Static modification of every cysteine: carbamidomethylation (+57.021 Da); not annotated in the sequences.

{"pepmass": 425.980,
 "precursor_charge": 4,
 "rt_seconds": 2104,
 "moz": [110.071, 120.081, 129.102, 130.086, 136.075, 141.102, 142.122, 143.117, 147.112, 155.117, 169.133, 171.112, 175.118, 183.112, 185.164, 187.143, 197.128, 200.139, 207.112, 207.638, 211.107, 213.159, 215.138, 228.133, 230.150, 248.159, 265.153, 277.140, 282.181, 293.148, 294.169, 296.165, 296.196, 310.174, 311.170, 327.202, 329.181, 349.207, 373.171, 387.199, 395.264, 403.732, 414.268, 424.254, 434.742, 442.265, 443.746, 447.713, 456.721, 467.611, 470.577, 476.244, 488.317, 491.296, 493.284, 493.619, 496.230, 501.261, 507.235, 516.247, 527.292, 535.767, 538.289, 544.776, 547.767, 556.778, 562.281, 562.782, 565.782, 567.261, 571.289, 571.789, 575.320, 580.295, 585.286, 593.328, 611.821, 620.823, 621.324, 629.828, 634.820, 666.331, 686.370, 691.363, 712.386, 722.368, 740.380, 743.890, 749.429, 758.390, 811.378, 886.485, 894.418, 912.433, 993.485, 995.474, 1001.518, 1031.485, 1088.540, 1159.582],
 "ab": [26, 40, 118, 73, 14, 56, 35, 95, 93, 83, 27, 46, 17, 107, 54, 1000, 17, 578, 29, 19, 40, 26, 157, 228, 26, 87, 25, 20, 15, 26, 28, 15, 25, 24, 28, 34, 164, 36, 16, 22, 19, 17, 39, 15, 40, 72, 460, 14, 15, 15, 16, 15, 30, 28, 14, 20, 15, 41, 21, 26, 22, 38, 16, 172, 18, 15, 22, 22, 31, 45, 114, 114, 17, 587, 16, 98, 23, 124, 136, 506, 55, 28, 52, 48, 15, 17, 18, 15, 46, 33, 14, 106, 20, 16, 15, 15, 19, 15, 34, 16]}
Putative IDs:
1) TLNIVASDHRPFTTK picked at isotope +1 (highly likely, 90%)
Mods: none; Explained intensity: 81%; Bond coverage: 12 of 14; Protein match: Dihydropyrimidinase-related protein 5 (DPYSL5, Q9BPU6); Taxon: Homo sapiens; Neutral mass: 1699.891 Da (M+1 peak); Residues the ladder does not order: T1-L2, P11-F12
Fragment ions:
Imm-H: 110.071
Imm-F: 120.081
y1-H2O: 129.102
y1-NH3: 130.086
internal VA-CO: 143.117
y1: 147.112
internal VA: 171.112
internal IV-CO: 185.164
a2: 187.143
b2-H2O: 197.128
internal LN-CO: 200.139
internal IV: 213.159
b2: 215.138
internal LN: 228.133
y2-H2O: 230.150
y2: 248.159
internal HR: 294.169
y7^3: 296.165
b3-H2O: 311.170
internal NIV: 327.202
b3: 329.181
y3: 349.207
internal VASD: 373.171
y10^3: 387.199
a4: 414.268
b4-H2O: 424.254
y7-H2O^2: 434.742
b4: 442.265
y7^2: 443.746
b9^2: 476.244
y8^2: 501.261
y9-H2O^2: 535.767
internal HRPF: 538.289
y9^2: 544.776
y10-H2O^2: 571.289
y10-H2O^2 13C: 571.789
y5-H2O: 575.320
y10^2: 580.295
y5: 593.328
y11-H2O^2: 620.823
y11-H2O^2 13C: 621.324
y11^2: 629.828
y12^2: 686.370
y6: 749.429
y7: 886.485
y8: 1001.518
y9: 1088.540
y10: 1159.582

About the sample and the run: This sample is of Homo sapiens origin. The spectra were recorded with HCD fragmentation.